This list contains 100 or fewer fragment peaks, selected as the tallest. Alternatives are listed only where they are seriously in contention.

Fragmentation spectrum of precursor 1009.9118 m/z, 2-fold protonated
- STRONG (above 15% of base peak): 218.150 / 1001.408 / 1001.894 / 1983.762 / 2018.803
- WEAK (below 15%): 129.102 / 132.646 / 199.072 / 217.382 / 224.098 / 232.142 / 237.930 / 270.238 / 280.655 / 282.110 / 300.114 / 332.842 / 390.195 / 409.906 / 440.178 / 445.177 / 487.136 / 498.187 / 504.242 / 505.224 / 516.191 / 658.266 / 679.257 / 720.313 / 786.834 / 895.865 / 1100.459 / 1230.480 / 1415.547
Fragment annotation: [(218.150, "y2"), (390.195, "y4"), (504.242, "y5"), (720.313, "y7"), (1100.459, "y10"), (786.834, "y15(2+)"), (129.102, "y1-H2O"), (300.114, "b3-H2O"), (516.191, "b5-H2O"), (658.266, "b7-H2O"), (1001.408, "precursor-NH3(2+)"), (2018.803, "precursor")]
ID: ETSESAANEENHSENGDAK (probable)
Modifications: none
Molecular formula: C77H119N25O39
Monoisotopic mass: 2017.8097 Da
Explained intensity: 62%
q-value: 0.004
Protein: High mobility group nucleosome-binding domain 6 (hmgn6, E7FFT5)
Taxon: Danio rerio

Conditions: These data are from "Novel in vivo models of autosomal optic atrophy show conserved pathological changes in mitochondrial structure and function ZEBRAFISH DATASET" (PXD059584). In terms of species, the sample is from Danio rerio. The sample: material: larval heads. Proteolytic enzyme: trypsin. The mass spectrometer used for acquisition was Q Exactive. Fragment peaks have been charge-reduced to 1+ wherever their charge could be determined.